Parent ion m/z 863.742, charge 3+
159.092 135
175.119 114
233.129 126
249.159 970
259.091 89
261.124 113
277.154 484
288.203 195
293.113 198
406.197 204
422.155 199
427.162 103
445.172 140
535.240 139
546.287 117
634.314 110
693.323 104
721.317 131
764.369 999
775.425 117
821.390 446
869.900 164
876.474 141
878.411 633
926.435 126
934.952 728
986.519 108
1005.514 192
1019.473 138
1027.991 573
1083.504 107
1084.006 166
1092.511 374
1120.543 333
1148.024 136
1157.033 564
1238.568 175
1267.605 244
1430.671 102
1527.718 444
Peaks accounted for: {"W immonium": 159.092, "y1": 175.119, "internal PY-CO": 233.129, "a2": 249.159, "internal EE": 259.091, "internal PY": 261.124, "b2": 277.154, "y2": 288.203, "internal YE": 293.113, "b3": 406.197, "internal YEE": 422.155, "internal EEW-H2O": 427.162, "internal EEW": 445.172, "b4": 535.240, "y4": 546.287, "y10²⁺": 634.314, "a5": 693.323, "b5": 721.317, "y12²⁺": 764.369, "y6": 775.425, "y13²⁺": 821.390, "y14-NH3²⁺": 869.900, "y7": 876.474, "y14²⁺": 878.411, "y15-NH3²⁺": 926.435, "y15²⁺": 934.952, "y8": 1005.514, "y16-NH3²⁺": 1019.473, "y16²⁺": 1027.991, "y17-H2O²⁺": 1083.504, "y17-NH3²⁺": 1084.006, "y17²⁺": 1092.511, "y9": 1120.543, "y18-H2O²⁺": 1148.024, "y18²⁺": 1157.033, "y19²⁺": 1238.568, "y10": 1267.605, "y11": 1430.671, "y12": 1527.718}
Peptide call: IYEEWLNNPYFDETTKEELR
Posterior probability: 0.99
PTMs: none

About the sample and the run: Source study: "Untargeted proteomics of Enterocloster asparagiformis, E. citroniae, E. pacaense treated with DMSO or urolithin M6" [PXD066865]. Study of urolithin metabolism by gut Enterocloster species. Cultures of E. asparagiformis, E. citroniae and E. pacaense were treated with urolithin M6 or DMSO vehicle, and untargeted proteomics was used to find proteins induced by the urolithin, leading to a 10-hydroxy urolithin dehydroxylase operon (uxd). Sample details: material: cell lysate; treatment: vehicle (DMSO); time: 4 h. The protease here was trypsin. Mass spectrometer: Orbitrap Fusion.